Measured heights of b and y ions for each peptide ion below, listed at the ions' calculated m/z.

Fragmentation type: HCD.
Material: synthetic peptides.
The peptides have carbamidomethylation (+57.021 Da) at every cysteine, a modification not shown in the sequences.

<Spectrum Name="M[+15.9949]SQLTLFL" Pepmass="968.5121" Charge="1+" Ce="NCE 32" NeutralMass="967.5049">
<mz_array>235.07 279.17 363.13 476.22 577.27 690.35 837.42</mz_array>
<intensity_array>21 9 100 34 22 13 5</intensity_array>
<assignment>"b(2)" "y(2)" "b(3)" "b(4)" "b(5)" "b(6)" "b(7)"</assignment>
</Spectrum>

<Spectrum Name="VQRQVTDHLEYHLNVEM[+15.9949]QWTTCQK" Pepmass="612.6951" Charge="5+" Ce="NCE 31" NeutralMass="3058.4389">
<mz_array>147.11 228.13 275.17 306.18 435.20 482.75 502.92 512.29 536.25 539.29 540.61 578.63 603.81 611.36 611.65 637.30 654.67 685.35 703.68 746.36 753.88 810.42 823.38 827.44 867.44 916.97 964.50 981.50 1055.01</mz_array>
<intensity_array>27 8 12 4 23 22 11 10 47 13 6 69 40 5 30 100 44 20 24 7 23 20 18 23 23 13 5 17 8</intensity_array>
<assignment>"y(1)" "b(2)" "y(2)" "b(5)++" "y(3)" "b(8)++" "b(12)+++" "b(4)" "y(4)" "b(9)++" "b(13)+++" "b(14)+++" "b(10)++" "b(5)" "b(15)+++" "y(5)" "b(16)+++" "b(11)++" "b(17)+++" "b(18)+++" "b(12)++" "b(13)++" "y(6)" "b(7)" "b(14)++" "b(15)++" "b(8)" "b(16)++" "b(17)++"</assignment>
</Spectrum>

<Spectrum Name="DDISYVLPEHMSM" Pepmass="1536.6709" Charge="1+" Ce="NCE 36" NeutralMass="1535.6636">
<mz_array>231.06 237.09 344.15 368.13 431.18 505.19 594.24 634.23 693.31 731.29 806.39 844.37 943.44 1106.50 1169.55 1193.53 1300.59 1306.62 1387.62</mz_array>
<intensity_array>3 1 17 3 18 54 14 5 24 100 5 26 3 2 6 2 3 2 2</intensity_array>
<assignment>"b(2)" "y(2)" "b(3)" "y(3)" "b(4)" "y(4)" "b(5)" "y(5)" "b(6)" "y(6)" "b(7)" "y(7)" "y(8)" "y(9)" "b(10)" "y(10)" "b(11)" "y(11)" "b(12)"</assignment>
</Spectrum>

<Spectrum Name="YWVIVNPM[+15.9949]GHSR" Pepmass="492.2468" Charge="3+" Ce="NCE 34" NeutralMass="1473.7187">
<mz_array>175.12 262.15 302.14 350.15 350.66 399.21 407.68 449.22 456.23 457.22 513.76 562.30 563.30 603.27 700.32 814.36 913.43 1026.51</mz_array>
<intensity_array>6 8 4 78 100 2 28 15 31 16 11 2 8 9 88 45 34 5</intensity_array>
<assignment>"y(1)" "y(2)" "y(5)++" "b(2)" "y(6)++" "y(3)" "y(7)++" "b(3)" "y(4)" "y(8)++" "y(9)++" "b(4)" "y(10)++" "y(5)" "y(6)" "y(7)" "y(8)" "y(9)"</assignment>
</Spectrum>

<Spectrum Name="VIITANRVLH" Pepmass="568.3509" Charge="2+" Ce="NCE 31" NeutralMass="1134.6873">
<mz_array>156.08 213.16 269.16 326.24 368.23 405.73 462.27 490.82 518.82 524.33 638.37 709.41 768.47 810.46 867.54 923.54 980.63 1036.63</mz_array>
<intensity_array>98 76 13 8 2 14 58 5 22 3 14 30 14 86 9 100 34 5</intensity_array>
<assignment>"y(1)" "b(2)" "y(2)" "b(3)" "y(3)" "y(7)++" "y(8)++" "b(9)++" "y(9)++" "y(4)" "y(5)" "y(6)" "b(7)" "y(7)" "b(8)" "y(8)" "b(9)" "y(9)"</assignment>
</Spectrum>

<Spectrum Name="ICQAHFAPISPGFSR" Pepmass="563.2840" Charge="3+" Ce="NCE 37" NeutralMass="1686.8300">
<mz_array>175.12 262.15 274.12 282.15 305.64 325.67 379.18 402.18 409.22 414.69 463.22 466.24 473.22 563.29 608.32 610.28 650.33 757.35 763.41 787.88 828.38 860.46 925.43 931.50 1038.52 1078.57 1215.63</mz_array>
<intensity_array>12 4 8 30 13 3 12 4 9 11 3 40 5 100 2 20 58 19 12 3 40 43 3 18 2 12 3</intensity_array>
<assignment>"y(1)" "y(2)" "b(2)" "y(5)++" "b(5)++" "y(6)++" "b(6)++" "b(3)" "y(3)" "b(7)++" "b(8)++" "y(4)" "b(4)" "y(5)" "y(11)++" "b(5)" "y(6)" "b(6)" "y(7)" "y(14)++" "b(7)" "y(8)" "b(8)" "y(9)" "b(9)" "y(10)" "y(11)"</assignment>
</Spectrum>

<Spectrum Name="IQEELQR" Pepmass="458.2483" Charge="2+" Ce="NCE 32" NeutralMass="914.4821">
<mz_array>175.12 242.15 303.18 371.19 401.71 416.26 500.24 545.30 674.35 802.41</mz_array>
<intensity_array>25 26 14 3 2 19 1 24 100 31</intensity_array>
<assignment>"y(1)" "b(2)" "y(2)" "b(3)" "y(6)++" "y(3)" "b(4)" "y(4)" "y(5)" "y(6)"</assignment>
</Spectrum>